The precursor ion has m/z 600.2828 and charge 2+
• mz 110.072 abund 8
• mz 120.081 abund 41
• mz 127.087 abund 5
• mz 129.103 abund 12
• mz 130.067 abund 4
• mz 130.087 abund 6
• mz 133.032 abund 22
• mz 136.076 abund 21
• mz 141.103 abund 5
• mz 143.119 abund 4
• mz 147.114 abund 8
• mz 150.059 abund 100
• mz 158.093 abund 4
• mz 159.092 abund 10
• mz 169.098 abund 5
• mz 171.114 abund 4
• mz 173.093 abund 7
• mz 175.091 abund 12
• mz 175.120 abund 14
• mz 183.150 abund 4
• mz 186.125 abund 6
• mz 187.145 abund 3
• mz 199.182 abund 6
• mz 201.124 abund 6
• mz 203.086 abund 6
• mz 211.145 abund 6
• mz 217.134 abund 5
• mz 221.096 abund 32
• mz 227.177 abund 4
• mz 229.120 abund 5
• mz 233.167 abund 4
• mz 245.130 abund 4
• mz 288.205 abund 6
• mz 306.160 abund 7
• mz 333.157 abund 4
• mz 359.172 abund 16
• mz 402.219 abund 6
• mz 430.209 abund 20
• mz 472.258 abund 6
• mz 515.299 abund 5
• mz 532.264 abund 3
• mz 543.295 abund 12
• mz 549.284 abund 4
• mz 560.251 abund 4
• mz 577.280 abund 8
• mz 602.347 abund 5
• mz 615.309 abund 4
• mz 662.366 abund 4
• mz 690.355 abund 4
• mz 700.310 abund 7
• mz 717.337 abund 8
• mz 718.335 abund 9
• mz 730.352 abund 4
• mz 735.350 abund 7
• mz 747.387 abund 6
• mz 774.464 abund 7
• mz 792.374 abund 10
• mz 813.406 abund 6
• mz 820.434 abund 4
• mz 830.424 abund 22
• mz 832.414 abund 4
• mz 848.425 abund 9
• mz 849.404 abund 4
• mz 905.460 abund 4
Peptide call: LPFNAFGTMAM 0.99
Modifications: none
Molecular formula: C55H82N12O14S2
Calculated mass: 1198.5515 Da
Precursor mass error: -0.4 ppm
Intensity explained: 50%
Cleavages seen: 6 of 10
Residues the ladder does not order: L1-P2, F3-N4, F6-G7, T8-M9
Ion assignments: 150.06 = y1+ | 120.08 = immonium F | 221.10 = y2+ | 830.42 = b8-H2O+ | 430.21 = int(PFNA) | 359.17 = int(PFN) | 543.30 = b5+ | 577.28 = int(PFNAF) | 211.15 = b2+ | 203.09 = y2-H2O+ | 472.26 = b4+ | 747.39 = b7+ | 515.30 = a5+ | 217.13 = int(PF-CO) | 183.15 = a2+ | 245.13 = int(PF) | 730.35 = b7-NH3+ | 333.16 = int(FNA)

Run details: Proteolysis: trypsin. Fragmented using HCD.